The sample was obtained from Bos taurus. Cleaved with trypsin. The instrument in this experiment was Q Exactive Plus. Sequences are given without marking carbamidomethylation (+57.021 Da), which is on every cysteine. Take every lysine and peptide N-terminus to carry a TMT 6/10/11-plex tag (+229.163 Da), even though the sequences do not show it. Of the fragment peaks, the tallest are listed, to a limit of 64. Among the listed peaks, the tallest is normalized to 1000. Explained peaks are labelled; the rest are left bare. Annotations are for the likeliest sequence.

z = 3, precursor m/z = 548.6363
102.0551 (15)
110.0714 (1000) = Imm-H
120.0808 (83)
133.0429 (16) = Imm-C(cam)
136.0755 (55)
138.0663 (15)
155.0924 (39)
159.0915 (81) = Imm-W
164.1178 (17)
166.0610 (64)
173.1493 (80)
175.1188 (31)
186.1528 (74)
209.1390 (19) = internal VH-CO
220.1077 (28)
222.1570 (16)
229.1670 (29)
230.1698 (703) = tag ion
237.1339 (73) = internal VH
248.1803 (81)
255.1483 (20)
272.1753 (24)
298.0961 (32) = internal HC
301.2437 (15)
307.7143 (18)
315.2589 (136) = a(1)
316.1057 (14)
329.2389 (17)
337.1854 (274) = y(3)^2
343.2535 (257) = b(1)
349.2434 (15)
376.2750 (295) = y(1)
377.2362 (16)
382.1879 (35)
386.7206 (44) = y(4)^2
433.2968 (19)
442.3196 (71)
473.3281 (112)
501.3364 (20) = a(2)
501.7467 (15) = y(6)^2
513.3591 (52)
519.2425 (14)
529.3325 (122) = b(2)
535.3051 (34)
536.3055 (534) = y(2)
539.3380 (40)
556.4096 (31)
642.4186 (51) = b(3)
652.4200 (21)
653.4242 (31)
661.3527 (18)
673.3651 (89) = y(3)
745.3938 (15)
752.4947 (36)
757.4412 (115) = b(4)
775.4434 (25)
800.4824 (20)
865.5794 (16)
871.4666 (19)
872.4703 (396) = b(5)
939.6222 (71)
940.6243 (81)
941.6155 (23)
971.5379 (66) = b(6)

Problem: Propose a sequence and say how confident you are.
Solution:
  IWLDDVHCK 99%

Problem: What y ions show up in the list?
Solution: y1, y2, y3, y4 and y6.